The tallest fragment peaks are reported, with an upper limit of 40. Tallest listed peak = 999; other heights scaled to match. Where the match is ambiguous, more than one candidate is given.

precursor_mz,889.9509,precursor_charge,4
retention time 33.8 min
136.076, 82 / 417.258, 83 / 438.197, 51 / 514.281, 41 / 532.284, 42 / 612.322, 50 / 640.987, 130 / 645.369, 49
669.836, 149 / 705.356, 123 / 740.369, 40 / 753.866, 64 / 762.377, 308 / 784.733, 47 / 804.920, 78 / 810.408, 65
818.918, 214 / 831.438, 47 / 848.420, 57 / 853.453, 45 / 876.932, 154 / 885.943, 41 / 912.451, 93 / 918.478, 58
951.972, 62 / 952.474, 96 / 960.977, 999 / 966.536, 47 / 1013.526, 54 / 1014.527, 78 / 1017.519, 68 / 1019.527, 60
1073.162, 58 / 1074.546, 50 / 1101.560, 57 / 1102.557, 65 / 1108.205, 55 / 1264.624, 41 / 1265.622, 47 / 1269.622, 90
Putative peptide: NDKRPEILGAEDANLPAGPDTISYTSWLDNRK (high, 99%)
Modified residues: none | Elemental formula: C154H242N44O53 | Theoretical neutral mass: 3555.7594 Da | Intensity explained: 82% | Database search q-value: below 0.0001 | From protein: Prepilin-type N-terminal cleavage/methylation domain-containing protein (Amuc_0563, B2UPC3) | Order taken from the database: N1-E6, G9-E11, P19-I22, S23-Y24, S26-W27, N30-K32
Peak labels:
136.076, 82 (immonium Y) / 417.258, 83 (y3) / 438.197, 51 (int(PAGPD)) / 514.281, 41 (none) / 532.284, 42 (y4) / 612.322, 50 (b11 2+) / 640.987, 130 (y17 3+) / 645.369, 49 (y5)
669.836, 149 (b12 2+) / 705.356, 123 (b13 2+) / 740.369, 40 (b6) / 753.866, 64 (b14-NH3 2+) / 762.377, 308 (b14 2+) / 784.733, 47 (none) / 804.920, 78 (none) / 810.408, 65 (b15-NH3 2+)
818.918, 214 (b15 2+) / 831.438, 47 (none) / 848.420, 57 (y14 2+) / 853.453, 45 (b7) / 876.932, 154 (y15 2+) / 885.943, 41 (none) / 912.451, 93 (y16 2+) / 918.478, 58 (y7)
951.972, 62 (y17-H2O 2+) / 952.474, 96 (y17-H2O 2+ iso1) / 960.977, 999 (y17 2+) / 966.536, 47 (b8) / 1013.526, 54 (none) / 1014.527, 78 (none) / 1017.519, 68 (y18 2+) / 1019.527, 60 (y8)
1073.162, 58 (none) / 1074.546, 50 (y19 2+) / 1101.560, 57 (none) / 1102.557, 65 (none) / 1108.205, 55 (none) / 1264.624, 41 (none) / 1265.622, 47 (none) / 1269.622, 90 (y10)

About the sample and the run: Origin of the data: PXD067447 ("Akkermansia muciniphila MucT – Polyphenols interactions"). The sample originates from Akkermansia muciniphila ATCC BAA-835. Sample conditions: strain: MucT (ATCC BAA-835); material: cells; medium: basal medium; treatment: vehicle control; time: 12 h. The protein sample was treated with trypsin for digestion. Mass spectrometer: Orbitrap Exploris 480. Fragmentation method: HCD.